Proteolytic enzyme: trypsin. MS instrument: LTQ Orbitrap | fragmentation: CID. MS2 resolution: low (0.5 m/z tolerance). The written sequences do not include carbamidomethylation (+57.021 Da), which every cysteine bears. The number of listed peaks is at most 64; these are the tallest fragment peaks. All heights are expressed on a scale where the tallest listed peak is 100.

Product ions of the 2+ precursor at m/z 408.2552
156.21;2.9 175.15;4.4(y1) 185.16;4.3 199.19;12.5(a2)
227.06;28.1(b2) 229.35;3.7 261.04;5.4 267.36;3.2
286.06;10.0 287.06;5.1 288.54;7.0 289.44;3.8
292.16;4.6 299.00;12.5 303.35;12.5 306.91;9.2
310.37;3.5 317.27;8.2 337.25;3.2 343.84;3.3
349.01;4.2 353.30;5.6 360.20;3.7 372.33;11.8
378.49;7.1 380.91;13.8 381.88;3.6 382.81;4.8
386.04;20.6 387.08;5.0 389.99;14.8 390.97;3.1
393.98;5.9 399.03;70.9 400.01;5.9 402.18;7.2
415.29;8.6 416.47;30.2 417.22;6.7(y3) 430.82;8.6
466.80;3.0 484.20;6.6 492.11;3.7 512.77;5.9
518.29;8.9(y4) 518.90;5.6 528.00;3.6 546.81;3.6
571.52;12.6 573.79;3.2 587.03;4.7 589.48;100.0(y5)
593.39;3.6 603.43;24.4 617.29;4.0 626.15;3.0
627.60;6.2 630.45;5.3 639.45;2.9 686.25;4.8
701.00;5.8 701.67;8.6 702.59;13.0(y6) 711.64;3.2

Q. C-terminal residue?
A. R, arginine.

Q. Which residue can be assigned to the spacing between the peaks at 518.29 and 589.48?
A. A residue mass of 71.04, that of alanine (A), matches the observed gap of 71.19.

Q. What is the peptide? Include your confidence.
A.
* IIATELR - 98%

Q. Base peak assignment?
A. You are looking at y5 at m/z 589.48, which corresponds to the last 5 residues (ATELR), charge 1+.